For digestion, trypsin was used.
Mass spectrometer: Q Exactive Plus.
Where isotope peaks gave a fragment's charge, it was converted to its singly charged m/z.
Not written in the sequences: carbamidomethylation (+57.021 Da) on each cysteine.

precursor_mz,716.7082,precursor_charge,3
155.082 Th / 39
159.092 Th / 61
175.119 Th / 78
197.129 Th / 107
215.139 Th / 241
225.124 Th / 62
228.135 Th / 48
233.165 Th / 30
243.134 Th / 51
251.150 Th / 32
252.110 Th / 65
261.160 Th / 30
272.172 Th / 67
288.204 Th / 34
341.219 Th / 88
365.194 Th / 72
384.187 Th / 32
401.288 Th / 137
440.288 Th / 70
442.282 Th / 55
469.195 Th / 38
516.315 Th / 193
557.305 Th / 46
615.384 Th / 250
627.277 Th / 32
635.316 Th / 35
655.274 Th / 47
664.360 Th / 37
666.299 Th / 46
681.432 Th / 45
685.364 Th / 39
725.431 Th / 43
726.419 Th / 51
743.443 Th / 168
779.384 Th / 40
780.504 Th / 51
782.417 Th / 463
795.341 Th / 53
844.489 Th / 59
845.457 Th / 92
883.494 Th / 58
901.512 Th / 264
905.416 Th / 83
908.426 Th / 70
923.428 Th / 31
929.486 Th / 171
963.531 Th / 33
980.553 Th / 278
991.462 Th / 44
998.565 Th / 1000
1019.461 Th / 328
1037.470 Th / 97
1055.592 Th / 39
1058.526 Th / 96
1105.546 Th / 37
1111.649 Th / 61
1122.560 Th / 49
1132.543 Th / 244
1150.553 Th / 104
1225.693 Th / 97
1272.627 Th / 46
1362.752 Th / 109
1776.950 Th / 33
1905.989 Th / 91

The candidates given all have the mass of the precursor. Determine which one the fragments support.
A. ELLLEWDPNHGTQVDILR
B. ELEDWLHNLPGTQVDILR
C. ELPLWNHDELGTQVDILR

Answer B: ELEDWLHNLPGTQVDILR. Count the b and y ions that match: 10 for A, 18 for B and 10 for C.

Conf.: confident, 99%
Ions assigned: int(PG) (155.08), Imm-W (159.09), y1 (175.12), a2 (215.14), b2-H2O (225.12), int(NL) (228.14), b2 (243.13), int(LH) (251.15), int(HN) (252.11), y2 (288.20), int(LHN) (365.19), int(PGTQ) (384.19), y3 (401.29), b4-H2O (469.20), y4 (516.32), y5 (615.38), b5-H2O (655.27), y6-H2O (725.43), y6-NH3 (726.42), y6 (743.44), y7 (844.49), y8-H2O (883.49), y8 (901.51), b7-H2O (905.42), b7 (923.43), y9-H2O (980.55), y9 (998.57), b8-H2O (1019.46), b8 (1037.47), y10 (1111.65), a9 (1122.56), b9-H2O (1132.54), b9 (1150.55), y11 (1225.69), y12 (1362.75), y15 (1776.95), y16 (1905.99)